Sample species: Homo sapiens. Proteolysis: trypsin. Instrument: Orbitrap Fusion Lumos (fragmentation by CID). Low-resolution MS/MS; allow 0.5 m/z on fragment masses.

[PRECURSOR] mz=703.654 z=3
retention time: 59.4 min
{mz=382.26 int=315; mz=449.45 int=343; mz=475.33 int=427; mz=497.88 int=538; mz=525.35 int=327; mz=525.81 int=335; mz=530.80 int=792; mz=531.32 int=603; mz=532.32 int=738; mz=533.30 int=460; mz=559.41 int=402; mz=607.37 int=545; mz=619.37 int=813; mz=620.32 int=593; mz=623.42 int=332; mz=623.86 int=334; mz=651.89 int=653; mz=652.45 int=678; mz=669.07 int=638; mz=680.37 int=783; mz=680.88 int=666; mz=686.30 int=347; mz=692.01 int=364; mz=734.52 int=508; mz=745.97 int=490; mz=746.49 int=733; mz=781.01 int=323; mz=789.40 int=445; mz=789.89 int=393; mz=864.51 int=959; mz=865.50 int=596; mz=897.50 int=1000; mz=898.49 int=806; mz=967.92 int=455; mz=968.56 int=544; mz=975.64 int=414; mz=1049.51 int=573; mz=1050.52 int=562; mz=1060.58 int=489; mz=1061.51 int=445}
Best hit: (+304.21)-GGGGSGGYYGQGGMSGGGWR
Confidence in the match: good, 90%
Other candidates: none close
Chemical formula: C83[13C]7H130N26[15N]2O29S
Calculated mass: 2107.9455 Da
Matched intensity: 42%
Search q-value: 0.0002
Organism: Homo sapiens
Precursor neutral mass: 2107.940 Da
Peak annotations:
475.33  y(4)
532.32  y(5)
619.37  y(6)
864.51  y(9)
1049.51  y(11)
525.35  y(11)²⁺
734.52  b(7)
897.50  b(8)
1060.58  b(9)
559.41  b(10)²⁺
623.42  b(11)²⁺
651.89  b(12)²⁺
680.37  b(13)²⁺
967.92  b(19)²⁺
865.50  y(9) 13C